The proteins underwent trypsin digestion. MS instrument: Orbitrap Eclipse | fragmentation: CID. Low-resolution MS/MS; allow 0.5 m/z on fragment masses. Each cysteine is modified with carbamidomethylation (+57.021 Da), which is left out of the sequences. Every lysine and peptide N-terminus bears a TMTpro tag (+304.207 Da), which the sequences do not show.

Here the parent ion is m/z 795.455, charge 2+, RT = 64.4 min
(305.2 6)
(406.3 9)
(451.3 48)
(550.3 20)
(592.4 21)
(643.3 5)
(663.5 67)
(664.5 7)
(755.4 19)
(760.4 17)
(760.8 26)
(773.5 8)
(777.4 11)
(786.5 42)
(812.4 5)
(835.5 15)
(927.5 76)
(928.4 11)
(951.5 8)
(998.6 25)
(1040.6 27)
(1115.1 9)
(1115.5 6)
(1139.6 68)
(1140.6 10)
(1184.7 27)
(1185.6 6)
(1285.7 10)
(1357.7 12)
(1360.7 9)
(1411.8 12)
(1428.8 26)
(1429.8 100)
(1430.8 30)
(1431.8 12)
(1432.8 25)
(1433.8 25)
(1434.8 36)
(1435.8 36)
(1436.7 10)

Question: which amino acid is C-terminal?
The residue is lysine (K).

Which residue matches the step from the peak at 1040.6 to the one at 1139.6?
gap=99.0; residue=valine (V); residue mass=99.1

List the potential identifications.
1. TGEYGDLVK (99%)

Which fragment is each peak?
* 406.3 = b1
* 451.3 = y1
* 550.3 = y2
* 592.4 = b3
* 663.5 = y3
* 664.5 = y3 M+1
* 755.4 = b4
* 786.5 = precursor-H2O²⁺
* 812.4 = b5
* 835.5 = y5
* 927.5 = b6
* 928.4 = b6 M+1
* 998.6 = y6
* 1040.6 = b7
* 1139.6 = b8
* 1140.6 = b8 M+1
* 1184.7 = y8
* 1185.6 = y8 M+1

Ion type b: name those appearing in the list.
b1, b3, b4, b5, b6, b7 and b8.

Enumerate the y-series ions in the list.
y1, y2, y3, y5, y6 and y8.

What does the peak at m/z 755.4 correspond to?
m/z: 755.4 | Ion: b4 | Description: the first 4 residues (TGEY), charge 1+